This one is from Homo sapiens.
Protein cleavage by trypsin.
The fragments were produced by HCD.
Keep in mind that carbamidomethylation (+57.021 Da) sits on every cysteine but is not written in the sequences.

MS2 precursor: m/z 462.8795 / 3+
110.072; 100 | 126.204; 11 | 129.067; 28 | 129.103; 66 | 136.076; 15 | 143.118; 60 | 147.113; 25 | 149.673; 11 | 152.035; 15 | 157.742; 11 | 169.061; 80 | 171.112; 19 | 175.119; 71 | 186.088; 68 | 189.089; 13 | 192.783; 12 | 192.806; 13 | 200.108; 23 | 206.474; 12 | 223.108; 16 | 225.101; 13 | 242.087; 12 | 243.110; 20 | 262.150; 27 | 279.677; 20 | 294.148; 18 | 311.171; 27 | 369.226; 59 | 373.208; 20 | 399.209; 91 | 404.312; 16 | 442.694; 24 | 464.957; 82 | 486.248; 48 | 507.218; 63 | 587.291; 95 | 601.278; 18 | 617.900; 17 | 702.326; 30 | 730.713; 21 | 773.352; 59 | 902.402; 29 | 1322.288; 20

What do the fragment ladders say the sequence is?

The precursor sits at m/z 462.8795 with charge 3+, so the neutral mass is 1385.617 Da.

y ladder from the C-terminus, baseline water + proton = 19.018:
y1 175.119: +156.101 = R
y2 262.150: +87.031 = S
y3 399.209: +137.059 = H
y4 486.248: +87.039 = S
y5 587.291: +101.043 = T
y6 702.326: +115.035 = D
y7 773.352: +71.026 = A
y8 902.402: +129.050 = E
What remains between the final y ion and the whole peptide (MH+)? 484.22 = residues not identified by this step

Series: b; read from: N-terminus; start: a proton (1.007):
b2 186.088: +185.081 = a gap that fits A + N, or G + Q (order open)
b3 243.110: +57.022 = G

From b 243.110, y 902.402 and the neutral mass: 242.12 = a gap that fits E + L/I, or K + N, or N + Q (order open)

What the steps support is [185.081]G[242.12]EADTSHSR; they leave the rest open.

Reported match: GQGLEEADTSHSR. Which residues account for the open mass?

- GQ: calculated 185.080, observed 185.081
- LE: calculated 242.127, observed 242.12
The whole peptide comes to 1385.617 Da, against 1385.617 measured.

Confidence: very high
Labelled peaks:
- immonium H, 110.072
- y_5+, 587.291
- y_3+, 399.209
- b_2-NH3+, 169.061
- y_1+, 175.119
- b_2+, 186.088
- y_9-H2O++, 507.218
- internal-GL-CO, 143.118
- y_7+, 773.352
- y_4+, 486.248
- y_6+, 702.326
- y_8+, 902.402
- y_2+, 262.150
- y_8-H2O++, 442.694
- y_3++, 200.108
- b_3+, 243.110
- internal-GL, 171.112
- y_11++, 601.278
- y_5++, 294.148
- b_3-H2O+, 225.101
- internal-TS, 189.089